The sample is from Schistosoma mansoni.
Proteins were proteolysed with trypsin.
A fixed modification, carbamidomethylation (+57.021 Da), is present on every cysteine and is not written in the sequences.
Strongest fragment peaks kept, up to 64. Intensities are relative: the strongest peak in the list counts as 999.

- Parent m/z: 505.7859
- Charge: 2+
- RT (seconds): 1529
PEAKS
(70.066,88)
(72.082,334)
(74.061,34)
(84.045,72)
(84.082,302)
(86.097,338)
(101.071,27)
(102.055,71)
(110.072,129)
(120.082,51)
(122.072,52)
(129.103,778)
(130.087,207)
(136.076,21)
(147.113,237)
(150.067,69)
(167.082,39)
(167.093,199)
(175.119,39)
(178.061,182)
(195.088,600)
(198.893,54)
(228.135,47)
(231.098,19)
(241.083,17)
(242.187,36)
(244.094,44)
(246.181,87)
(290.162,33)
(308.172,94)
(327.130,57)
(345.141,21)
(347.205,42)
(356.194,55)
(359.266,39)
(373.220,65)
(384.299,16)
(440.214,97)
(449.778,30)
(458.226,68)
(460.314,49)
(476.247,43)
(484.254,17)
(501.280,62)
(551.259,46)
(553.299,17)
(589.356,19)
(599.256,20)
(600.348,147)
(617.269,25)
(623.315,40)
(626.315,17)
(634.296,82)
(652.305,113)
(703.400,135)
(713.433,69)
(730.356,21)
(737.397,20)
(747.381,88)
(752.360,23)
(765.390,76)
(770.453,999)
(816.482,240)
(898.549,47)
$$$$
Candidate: GHLNETLVK
How sure: very strong
Modified residues: none; Molecular formula: C44H75N13O14; Calculated monoisotopic mass: 1009.5556 Da; Mass error: +1.6 ppm; Bond coverage: 7 of 8; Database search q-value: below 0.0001; Observed mass: 1009.557 Da
Fragment matches: 129.10 [y1-H2O] | 195.09 [b2] | 86.10 [imm L/I] | 72.08 [imm V] | 84.08 [imm K-NH3] | 816.48 [y7] | 147.11 [y1] | 130.09 [y1-NH3] | 167.09 [a2] | 703.40 [y6] | 110.07 [imm H] | 652.31 [b6] | 308.17 [b3] | 747.38 [b7-H2O] | 246.18 [y2] | 634.30 [b6-H2O] | 765.39 [b7] | 84.05 [imm E-H2O] | 102.06 [imm E] | 458.23 [internal-LNET] | 327.13 [internal-NET-H2O] | 460.31 [y4] | 228.14 [internal-LN] | 551.26 [b5] | 244.09 [internal-NE] | 359.27 [y3] | 74.06 [imm T] | 290.16 [b3-H2O] | 345.14 [internal-NET] | 737.40 [a7] | 589.36 [y5] | 231.10 [internal-ET]
Likely co-fragmented peptide: IKGLVQPTR/2 at m/z 506.32, with 175.12 [y1] | 242.19 [b2] | 373.22 [y3] | 501.28 [y4] | 600.35 [y5] | 713.43 [y6] | 770.45 [y7] | 898.55 [y8]